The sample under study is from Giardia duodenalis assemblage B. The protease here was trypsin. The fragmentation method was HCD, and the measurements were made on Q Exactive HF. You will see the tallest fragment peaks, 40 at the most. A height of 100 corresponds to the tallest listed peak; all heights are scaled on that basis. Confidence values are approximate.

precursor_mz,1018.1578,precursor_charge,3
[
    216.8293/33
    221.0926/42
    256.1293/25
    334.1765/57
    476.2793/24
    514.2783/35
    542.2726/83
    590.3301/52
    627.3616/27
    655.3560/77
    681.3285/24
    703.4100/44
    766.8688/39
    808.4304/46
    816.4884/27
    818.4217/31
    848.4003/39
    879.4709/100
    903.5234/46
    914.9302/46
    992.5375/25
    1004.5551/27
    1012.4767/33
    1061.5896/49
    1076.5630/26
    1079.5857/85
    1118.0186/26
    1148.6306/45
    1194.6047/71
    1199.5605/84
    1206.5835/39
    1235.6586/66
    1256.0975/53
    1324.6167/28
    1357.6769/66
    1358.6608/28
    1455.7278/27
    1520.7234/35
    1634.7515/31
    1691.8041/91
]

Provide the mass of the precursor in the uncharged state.
Computed: 3051.452 Da. Method: (m/z − 1.00728) × 3.

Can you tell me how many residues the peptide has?
A total of 27 residues.

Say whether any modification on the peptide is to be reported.
No, there is none to report.

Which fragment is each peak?
mz,ion
221.09,b2
334.18,b3
514.28,a5
542.27,b5
627.36,a6
655.36,b6
681.33,b12^2+
766.87,b14^2+
808.43,y7
818.42,b7
848.40,b15^2+
879.47,y8
914.93,y16^2+
1012.48,parent-17^3+
1061.59,y10-18
1079.59,y10
1118.02,y20^2+
1194.60,y11
1199.56,y21^2+
1206.58,b11-18
1256.10,y22^2+
1324.62,y23^2+
1357.68,y12
1520.72,y13
1691.80,y15

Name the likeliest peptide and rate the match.
GYLAHIYGYSVHGNYYDSIANAYTALR
Estimated confidence: high, 99%

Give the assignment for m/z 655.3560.
That peak, m/z 655.3560, is b6: the first 6 residues (GYLAHI), charge 1+.